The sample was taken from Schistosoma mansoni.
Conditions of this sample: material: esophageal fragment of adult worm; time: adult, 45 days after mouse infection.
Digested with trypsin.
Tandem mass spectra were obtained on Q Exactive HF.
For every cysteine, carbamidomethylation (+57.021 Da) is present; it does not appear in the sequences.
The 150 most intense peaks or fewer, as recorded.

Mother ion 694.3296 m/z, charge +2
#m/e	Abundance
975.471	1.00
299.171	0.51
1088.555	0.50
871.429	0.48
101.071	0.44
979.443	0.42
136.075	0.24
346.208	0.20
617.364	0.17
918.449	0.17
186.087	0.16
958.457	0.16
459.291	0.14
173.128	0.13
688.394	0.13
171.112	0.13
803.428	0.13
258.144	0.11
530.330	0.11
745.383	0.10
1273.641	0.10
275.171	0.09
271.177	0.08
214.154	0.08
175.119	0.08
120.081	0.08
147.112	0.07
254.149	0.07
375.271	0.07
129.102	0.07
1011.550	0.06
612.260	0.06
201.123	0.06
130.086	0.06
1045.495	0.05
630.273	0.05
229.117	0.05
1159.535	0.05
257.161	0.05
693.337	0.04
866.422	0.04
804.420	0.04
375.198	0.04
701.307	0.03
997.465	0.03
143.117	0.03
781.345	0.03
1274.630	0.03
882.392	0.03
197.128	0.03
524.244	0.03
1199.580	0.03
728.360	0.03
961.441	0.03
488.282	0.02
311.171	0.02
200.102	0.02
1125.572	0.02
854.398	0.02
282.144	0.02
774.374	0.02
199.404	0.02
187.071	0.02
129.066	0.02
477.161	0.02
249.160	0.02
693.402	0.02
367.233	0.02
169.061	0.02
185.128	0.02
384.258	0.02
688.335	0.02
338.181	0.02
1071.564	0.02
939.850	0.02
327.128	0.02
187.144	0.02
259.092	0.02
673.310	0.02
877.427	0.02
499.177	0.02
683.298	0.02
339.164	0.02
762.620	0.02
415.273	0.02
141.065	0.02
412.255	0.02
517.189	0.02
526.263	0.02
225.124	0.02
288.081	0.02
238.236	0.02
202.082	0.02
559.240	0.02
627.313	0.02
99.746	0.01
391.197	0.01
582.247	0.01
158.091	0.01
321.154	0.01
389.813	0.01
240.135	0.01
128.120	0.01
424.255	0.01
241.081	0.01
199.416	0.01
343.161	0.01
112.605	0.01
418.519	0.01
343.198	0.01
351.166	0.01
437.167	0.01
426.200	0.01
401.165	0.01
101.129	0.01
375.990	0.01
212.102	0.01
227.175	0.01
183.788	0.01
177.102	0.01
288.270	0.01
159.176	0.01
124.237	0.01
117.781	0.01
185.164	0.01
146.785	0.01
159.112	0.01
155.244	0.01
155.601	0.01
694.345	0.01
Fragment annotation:
175.119  y1
338.181  y2
526.263  y4
627.313  y5
774.374  y6
871.429  y7
958.457  y8
1045.495  y9
1159.535  y10
229.117  b2
343.161  b3
158.091  y1-NH3
321.154  y2-NH3
854.398  y7-NH3
201.123  a2
120.081  Imm-F
136.075  Imm-Y
Peptide matches: {"IDNSSPFTTSYR": "almost certain"}
Modified residues: none
Precursor mass error: +2.2 ppm
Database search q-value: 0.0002
Protein: Putative ubiquitin fusion degradaton protein (A0A3Q0KUV5)
Residues: 7-18
Protein's organism: Schistosoma mansoni
Residues the ladder does not order: I1-D2, T9-S10
Likely interfering peptide: IGQLGDDASALAQK, charge 2, m/z 693.86; its peaks: y1 147.112, b2 171.112, y2 275.171, b3 299.171, y3 346.208, b4 412.255, y4 459.291, y5 530.330, y6 617.364, y7 688.394, y8 803.428, y9 918.449, y10 975.471, y11 1088.555, y13 1273.641